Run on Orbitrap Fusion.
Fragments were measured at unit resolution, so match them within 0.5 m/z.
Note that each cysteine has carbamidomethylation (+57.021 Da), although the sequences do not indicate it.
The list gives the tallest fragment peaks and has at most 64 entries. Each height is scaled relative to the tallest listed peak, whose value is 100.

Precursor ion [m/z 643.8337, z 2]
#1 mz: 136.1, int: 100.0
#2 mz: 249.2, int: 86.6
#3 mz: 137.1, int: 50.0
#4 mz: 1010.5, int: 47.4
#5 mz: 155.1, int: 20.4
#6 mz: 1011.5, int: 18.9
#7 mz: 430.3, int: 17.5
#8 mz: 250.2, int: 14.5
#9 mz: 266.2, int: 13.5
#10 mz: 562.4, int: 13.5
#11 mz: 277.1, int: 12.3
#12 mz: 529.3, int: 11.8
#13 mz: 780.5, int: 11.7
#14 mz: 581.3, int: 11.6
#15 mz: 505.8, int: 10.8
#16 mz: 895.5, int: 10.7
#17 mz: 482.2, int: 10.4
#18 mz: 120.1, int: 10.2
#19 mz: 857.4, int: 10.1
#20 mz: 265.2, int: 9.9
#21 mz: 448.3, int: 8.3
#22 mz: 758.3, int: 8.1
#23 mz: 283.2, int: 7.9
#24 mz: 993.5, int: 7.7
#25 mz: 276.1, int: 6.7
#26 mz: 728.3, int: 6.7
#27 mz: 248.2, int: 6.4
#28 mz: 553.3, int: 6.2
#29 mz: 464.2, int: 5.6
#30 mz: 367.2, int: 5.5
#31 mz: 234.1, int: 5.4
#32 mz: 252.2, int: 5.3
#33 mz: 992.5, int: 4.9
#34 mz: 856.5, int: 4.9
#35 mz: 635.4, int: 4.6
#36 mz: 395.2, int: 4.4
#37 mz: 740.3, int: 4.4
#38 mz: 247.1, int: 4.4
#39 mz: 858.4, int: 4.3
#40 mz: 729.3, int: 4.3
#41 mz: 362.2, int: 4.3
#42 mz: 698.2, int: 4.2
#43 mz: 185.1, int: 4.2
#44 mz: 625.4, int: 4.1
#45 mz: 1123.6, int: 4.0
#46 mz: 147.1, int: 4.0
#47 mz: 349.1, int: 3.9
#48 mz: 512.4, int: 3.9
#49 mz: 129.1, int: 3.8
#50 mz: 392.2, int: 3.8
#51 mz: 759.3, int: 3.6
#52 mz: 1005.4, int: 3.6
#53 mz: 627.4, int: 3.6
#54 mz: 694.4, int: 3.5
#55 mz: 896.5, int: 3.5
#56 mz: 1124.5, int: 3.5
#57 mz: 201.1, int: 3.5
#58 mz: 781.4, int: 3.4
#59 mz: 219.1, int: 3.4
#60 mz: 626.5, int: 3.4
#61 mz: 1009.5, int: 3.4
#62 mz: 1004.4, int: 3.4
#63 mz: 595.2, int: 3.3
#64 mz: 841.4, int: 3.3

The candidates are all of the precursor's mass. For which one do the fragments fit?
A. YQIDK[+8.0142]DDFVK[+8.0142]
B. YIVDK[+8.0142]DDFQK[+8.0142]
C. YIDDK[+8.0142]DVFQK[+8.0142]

Answer: C
The number of matched b and y ions is 3 for A, 11 for B and 16 for C.

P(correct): 99%
Fragment matches:
155.1 y1+
283.2 y2+
430.3 y3+
529.3 y4+
780.5 y6+
895.5 y7+
448.3 y7++
1010.5 y8+
505.8 y8++
1123.6 y9+
562.4 y9++
277.1 b2+
392.2 b3+
758.3 b6+
857.4 b7+
1004.4 b8+
265.2 y2-H2O+
266.2 y2-NH3+
512.4 y4-NH3+
627.4 y5-NH3+
992.5 y8-H2O+
993.5 y8-NH3+
625.4 b5-H2O+
740.3 b6-H2O+
249.2 a2+
120.1 immonium F
759.3 b6+ 13C
781.4 y6+ 13C
858.4 b7+ 13C
896.5 y7+ 13C
1011.5 y8+ 13C
1124.5 y9+ 13C